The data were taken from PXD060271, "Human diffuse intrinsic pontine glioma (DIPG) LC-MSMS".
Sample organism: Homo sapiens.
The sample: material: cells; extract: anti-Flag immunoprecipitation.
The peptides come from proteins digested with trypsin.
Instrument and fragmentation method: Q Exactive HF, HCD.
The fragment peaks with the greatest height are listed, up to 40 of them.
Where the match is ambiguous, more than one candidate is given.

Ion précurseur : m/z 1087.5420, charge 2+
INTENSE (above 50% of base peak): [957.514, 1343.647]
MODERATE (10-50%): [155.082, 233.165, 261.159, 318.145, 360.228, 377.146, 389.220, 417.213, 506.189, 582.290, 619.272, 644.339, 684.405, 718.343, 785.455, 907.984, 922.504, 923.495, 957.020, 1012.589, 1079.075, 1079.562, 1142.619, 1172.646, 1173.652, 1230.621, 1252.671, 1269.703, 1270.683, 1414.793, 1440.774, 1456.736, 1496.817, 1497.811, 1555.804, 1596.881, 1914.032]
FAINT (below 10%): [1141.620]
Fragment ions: 1343.647 -> y11, 1456.736 -> y12 +L, 1555.804 -> y13 +V, 377.146 -> b3 +NDF, 506.189 -> b4 +E, 619.272 -> b5 +I, 718.343 -> b6 +V
Best match: NDFEIVLPENAEKELEER
Posterior probability: 90%
Mods: none | Formula: C94H148N24O35 | Calculated monoisotopic mass: 2173.0539 Da | Matched intensity: 29% | Protein match: Cell division cycle 5-like protein (CDC5L, Q99459) | Position in protein: 488-505